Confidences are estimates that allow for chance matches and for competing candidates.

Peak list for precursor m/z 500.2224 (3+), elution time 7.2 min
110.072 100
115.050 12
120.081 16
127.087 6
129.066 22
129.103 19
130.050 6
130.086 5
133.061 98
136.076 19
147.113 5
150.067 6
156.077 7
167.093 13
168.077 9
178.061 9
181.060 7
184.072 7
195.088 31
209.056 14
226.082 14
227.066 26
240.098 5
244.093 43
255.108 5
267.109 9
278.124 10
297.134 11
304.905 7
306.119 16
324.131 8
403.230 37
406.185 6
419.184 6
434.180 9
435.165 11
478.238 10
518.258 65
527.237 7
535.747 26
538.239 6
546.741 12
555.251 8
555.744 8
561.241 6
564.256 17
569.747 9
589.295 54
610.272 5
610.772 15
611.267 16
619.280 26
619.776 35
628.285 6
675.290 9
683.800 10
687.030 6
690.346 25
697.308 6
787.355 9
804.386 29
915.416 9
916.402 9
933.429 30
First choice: DQQGHENTADREV [99%]
Modifications: none
Molecular formula: C58H91N21O26
Calculated monoisotopic mass: 1497.6444 Da
Explained intensity: 61%
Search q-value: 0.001
Protein: Uncharacterized protein (HERILL_LOCUS140, A0A7R8UA42)
Position in protein: 40-52
Protein's organism: Hermetia illucens
Stretches of unproven order: D1-Q2, R11-V13
Marked peaks: 110.072 is imm(H), 167.093 is int. GH-28, 195.088 is int. GH, 226.082 is b(2)-18, 227.066 is b(2)-17, 244.093 is b(2), 267.109 is int. HE, 306.119 is int. GHE-18, 324.131 is int. GHE, 403.230 is y(3), 518.258 is y(4), 527.237 is y(9)-17(2+), 535.747 is y(9)(2+), 555.251 is y(10)-18(2+), 555.744 is y(10)-17(2+), 564.256 is y(10)(2+), 589.295 is y(5), 619.280 is y(11)-18(2+), 619.776 is y(11)-17(2+), 628.285 is y(11)(2+), 683.800 is y(12)-17(2+), 690.346 is y(6), 787.355 is y(7)-17, 804.386 is y(7), 915.416 is y(8)-18, 916.402 is y(8)-17, 933.429 is y(8)

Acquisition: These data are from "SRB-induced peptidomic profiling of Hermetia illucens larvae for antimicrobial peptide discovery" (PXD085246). The sample was sourced from Hermetia illucens. The sample: material: whole larvae; time: fifth-instar larvae, 24 h after challenge; treatment: untreated control; extract: 8 M urea lysate, ultrafiltration filtrate (peptides). Sample preparation did not include digestion with a protease. For these measurements the instrument was Q Exactive HF-X and fragmentation was done by HCD.